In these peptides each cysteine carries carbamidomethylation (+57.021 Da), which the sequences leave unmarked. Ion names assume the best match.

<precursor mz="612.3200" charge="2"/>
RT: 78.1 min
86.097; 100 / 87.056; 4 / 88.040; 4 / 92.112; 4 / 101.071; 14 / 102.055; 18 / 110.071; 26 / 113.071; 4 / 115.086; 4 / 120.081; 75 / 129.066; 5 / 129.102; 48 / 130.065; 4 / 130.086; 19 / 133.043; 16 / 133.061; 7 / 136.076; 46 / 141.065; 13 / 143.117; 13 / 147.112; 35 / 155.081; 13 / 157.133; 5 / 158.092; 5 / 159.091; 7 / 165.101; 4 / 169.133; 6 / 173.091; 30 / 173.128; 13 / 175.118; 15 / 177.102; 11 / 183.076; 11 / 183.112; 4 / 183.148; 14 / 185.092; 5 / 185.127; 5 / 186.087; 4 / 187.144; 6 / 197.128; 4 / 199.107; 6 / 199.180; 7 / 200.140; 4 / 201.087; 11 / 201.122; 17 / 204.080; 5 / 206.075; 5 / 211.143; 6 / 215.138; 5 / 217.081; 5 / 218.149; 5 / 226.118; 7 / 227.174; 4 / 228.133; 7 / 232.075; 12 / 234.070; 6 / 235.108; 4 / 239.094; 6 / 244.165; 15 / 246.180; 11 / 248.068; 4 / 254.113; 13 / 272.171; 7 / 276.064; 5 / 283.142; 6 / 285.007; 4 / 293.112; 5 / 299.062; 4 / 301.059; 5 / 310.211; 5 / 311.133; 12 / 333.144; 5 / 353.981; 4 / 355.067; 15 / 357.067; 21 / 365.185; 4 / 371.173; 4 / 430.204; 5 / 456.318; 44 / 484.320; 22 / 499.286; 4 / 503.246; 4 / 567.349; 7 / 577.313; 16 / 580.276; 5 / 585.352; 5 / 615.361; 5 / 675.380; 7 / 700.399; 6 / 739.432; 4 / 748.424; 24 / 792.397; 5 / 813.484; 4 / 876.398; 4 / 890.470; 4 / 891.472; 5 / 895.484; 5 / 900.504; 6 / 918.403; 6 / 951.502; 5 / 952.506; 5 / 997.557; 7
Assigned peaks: y(1) +K 147.11 | y(2) +V 246.18 | y(4) +PI 456.32 | y(5) +E 585.35 | y(6) +Y 748.42 | y(7) +F 895.48 | y(8) +G 952.51 | b(2) +EA 201.09 | y(1)-H2O 129.10 | y(1)-NH3 130.09 | y(5)-H2O 567.35 | b(2)-H2O 183.08 | b(3)-H2O 254.11 | b(4)-H2O 311.13 | a(1) 102.06 | a(2) 173.09 | int. AG-CO 101.07 | int. AG 129.07 | int. PI-CO 183.15 | int. PI 211.14 | int. YE 293.11 | int. PIV 310.21 | int. YEPI 503.25 | immonium L/I 86.10 | immonium F 120.08 | immonium Y 136.08
Ranked matches:
- EAAGFYEPIVK (confident)
PTMs: none; Elemental formula: C58H86N12O17; Matched intensity: 52%; Backbone bonds with an ion: 8 of 10

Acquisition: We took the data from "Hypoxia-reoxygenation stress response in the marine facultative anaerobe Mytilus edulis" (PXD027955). Source species: Mytilus edulis. Sample details: material: digestive gland mitochondria; extract: phosphoprotein enrichment; treatment: normoxic control. Proteolysis was carried out with trypsin. Spectrometer: Q Exactive.